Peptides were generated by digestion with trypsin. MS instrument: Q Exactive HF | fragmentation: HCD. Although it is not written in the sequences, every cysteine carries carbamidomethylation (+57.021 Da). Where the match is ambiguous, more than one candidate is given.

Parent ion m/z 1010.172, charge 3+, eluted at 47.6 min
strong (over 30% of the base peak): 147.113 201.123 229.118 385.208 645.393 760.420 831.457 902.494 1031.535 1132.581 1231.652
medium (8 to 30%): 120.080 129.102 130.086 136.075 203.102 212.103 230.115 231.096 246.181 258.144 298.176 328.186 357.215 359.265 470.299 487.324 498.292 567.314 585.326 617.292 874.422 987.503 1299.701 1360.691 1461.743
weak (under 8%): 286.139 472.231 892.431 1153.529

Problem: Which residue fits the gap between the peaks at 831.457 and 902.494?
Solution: A difference of 71.037 is observed; it matches alanine (A), residue mass 71.037.

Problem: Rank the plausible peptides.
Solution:
1) DIVGISYGSLFDATQTEVTEAADGTQLVK [0.99]

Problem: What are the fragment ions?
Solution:
y1 +K 147.113
y2 +V 246.181
y3 +L 359.265
y4 +Q 487.324
y6 +GT 645.393
y7 +D 760.420
y8 +A 831.457
y9 +A 902.494
y10 +E 1031.535
y11 +T 1132.581
y12 +V 1231.652
y13 +E 1360.691
y14 +T 1461.743
b2 +DI 229.118
b3 +V 328.186
b4 +G 385.208
b5 +I 498.292
b6 +S 585.326
y1-H2O 129.102
y1-NH3 130.086
y4-NH3 470.299
b6-H2O 567.314
b9-H2O 874.422
a2 201.123
a4 357.215
int TE-CO 203.102
int TQ-H2O 212.103
int TQ 230.115
int TE 231.096
int GIS 258.144
Imm-F 120.080
Imm-Y 136.075

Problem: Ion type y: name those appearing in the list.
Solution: y1, y2, y3, y4, y6, y7, y8, y9, y10, y11, y12, y13 and y14.

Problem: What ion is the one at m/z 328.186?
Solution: The signal at m/z 328.186 is annotated b3: the first 3 residues (DIV), charge 1+.

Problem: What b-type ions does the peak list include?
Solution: b2, b3, b4, b5 and b6.